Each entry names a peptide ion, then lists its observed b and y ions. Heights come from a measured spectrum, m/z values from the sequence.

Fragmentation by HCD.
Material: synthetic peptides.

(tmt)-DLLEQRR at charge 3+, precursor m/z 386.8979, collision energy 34
166.114 2 y2(2+)
175.119 28 y1
230.143 100 y3(2+)
294.664 3 y4(2+)
345.197 42 b1
351.206 4 y5(2+)
407.748 50 y6(2+)
458.281 56 b2
459.279 12 y3
492.787 7 b6(2+)
571.365 15 b3
588.321 2 y4
700.408 14 b4
701.405 4 y5

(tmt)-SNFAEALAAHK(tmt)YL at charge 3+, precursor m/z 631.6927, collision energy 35
132.102 2 y1
295.165 4 y2
317.202 2 b1
395.245 38 y4(2+)
430.763 15 y5(2+)
431.245 14 b2
466.282 10 y6(2+)
522.824 4 y7(2+)
558.342 4 y8(2+)
578.314 28 b3
621.327 7 b10(2+)
649.351 33 b4
652.423 54 y3
658.382 4 y10(2+)
778.393 71 b5
789.482 47 y4
849.430 100 b6
860.519 33 y5
931.556 24 y6
962.514 23 b7
1033.552 19 b8
1044.640 6 y7
1104.589 26 b9

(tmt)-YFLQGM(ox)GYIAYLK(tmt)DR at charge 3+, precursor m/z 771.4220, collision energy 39
175.119 100 y1
290.146 10 y2
324.206 5 y3(2+)
380.748 4 y4(2+)
393.234 68 b1
462.279 9 y5(2+)
497.798 11 y6(2+)
540.302 72 b2
554.340 13 y7(2+)
635.871 6 y8(2+)
647.404 9 y3
653.386 50 b3
664.382 21 y9(2+)
760.488 14 y4
781.445 34 b4
838.466 30 b5
923.551 17 y5
994.588 29 y6
1042.523 5 b7
1107.672 12 y7
1270.736 3 y8
1327.757 9 y9

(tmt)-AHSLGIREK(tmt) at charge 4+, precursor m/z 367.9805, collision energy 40
219.637 45 b2(2+)
263.153 17 b3(2+)
301.207 100 b1
331.213 6 y3(2+)
348.206 6 b5(2+)
376.276 32 y1
387.755 4 y4(2+)
390.238 2 y8(3+)
416.266 73 y5(2+)
438.266 40 b2
472.808 34 y6(2+)
505.318 22 y2
516.324 39 y7(2+)
525.298 12 b3

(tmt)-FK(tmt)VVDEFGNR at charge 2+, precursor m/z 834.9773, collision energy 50
175.119 100 y1
289.162 10 y2
346.183 16 y3
377.239 81 b1
493.252 52 y4
524.334 28 b5(2+)
622.294 53 y5
734.497 29 b2
737.321 4 y6
833.565 6 b3
836.390 4 y7
932.633 4 b4
1047.660 12 b5

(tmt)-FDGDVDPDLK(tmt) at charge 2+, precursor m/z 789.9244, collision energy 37
376.276 30 y1
377.239 15 b1
489.360 78 y2
492.266 41 b2
549.287 5 b3
604.387 5 y3
664.314 57 b4
701.440 100 y4
763.382 10 b5
816.466 5 y5
878.409 79 b6
915.535 5 y6
1087.583 6 y8
1090.489 16 b8
1202.610 3 y9
1203.573 3 b9

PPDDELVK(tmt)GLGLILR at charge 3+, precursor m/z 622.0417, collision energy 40
175.119 100 y1
195.113 9 b2
288.203 13 y2
310.140 9 b3
401.287 10 y3
425.167 25 b4
514.371 9 y4
549.882 72 y8(2+)
554.209 12 b5
571.393 42 y5
590.824 5 b9(2+)
599.416 68 y9(2+)
655.958 52 y10(2+)
667.293 6 b6
675.877 10 b11(2+)
684.477 18 y6
720.479 70 y11(2+)
732.419 7 b12(2+)
741.498 75 y7
766.362 4 b7
777.993 61 y12(2+)
835.506 79 y13(2+)
884.033 91 y14(2+)
1098.756 19 y8
1197.824 9 y9
1310.909 3 y10
1554.978 13 y12

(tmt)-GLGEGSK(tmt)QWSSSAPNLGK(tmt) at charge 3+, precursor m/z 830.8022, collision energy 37
287.192 15 b1
376.276 33 y1
379.242 2 y5(2+)
400.276 11 b2
433.297 39 y2
457.297 6 b3
544.329 14 b7(2+)
546.381 21 y3
586.340 16 b4
608.359 36 b8(2+)
660.424 12 y4
701.398 16 b9(2+)
730.393 9 b6
744.914 24 b10(2+)
757.477 100 y5
788.430 23 b11(2+)
828.514 18 y6
831.946 47 b12(2+)
867.465 30 b13(2+)
915.546 15 y7
915.991 2 b14(2+)
924.523 4 y13(2+)
953.033 9 y14(2+)
973.013 18 b15(2+)
1002.578 18 y8
1029.555 6 b16(2+)
1046.065 5 y16(2+)
1058.065 6 b17(2+)
1087.651 4 b7
1089.610 24 y9
1102.607 6 y17(2+)
1215.710 7 b8
1275.689 12 y10
1403.748 5 y11
1733.922 4 b13

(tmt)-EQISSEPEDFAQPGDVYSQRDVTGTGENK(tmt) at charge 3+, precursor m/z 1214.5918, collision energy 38
359.213 54 b1
376.276 25 y1
487.271 100 b2
490.319 27 y2
600.355 54 b3
619.361 4 y3
653.352 2 y10(2+)
676.383 16 y4
687.387 39 b4
717.381 5 y11(2+)
760.897 6 y12(2+)
774.419 27 b5
777.430 7 y5
834.452 17 y6
842.429 9 y13(2+)
891.963 67 y14(2+)
903.462 93 b6
935.500 18 y7
949.476 3 y15(2+)
1000.515 3 b7
1026.513 46 y17(2+)
1034.568 14 y8
1090.543 5 y18(2+)
1126.061 5 y19(2+)
1129.557 8 b8
1149.595 8 y9
1199.595 28 y20(2+)
1244.584 32 b9
1257.109 4 y21(2+)
1304.604 4 b21(2+)
1370.157 12 y23(2+)
1391.653 7 b10
1434.678 3 y24(2+)
1462.690 6 b11
1521.710 4 y26(2+)
1590.749 7 b12
1744.823 3 b14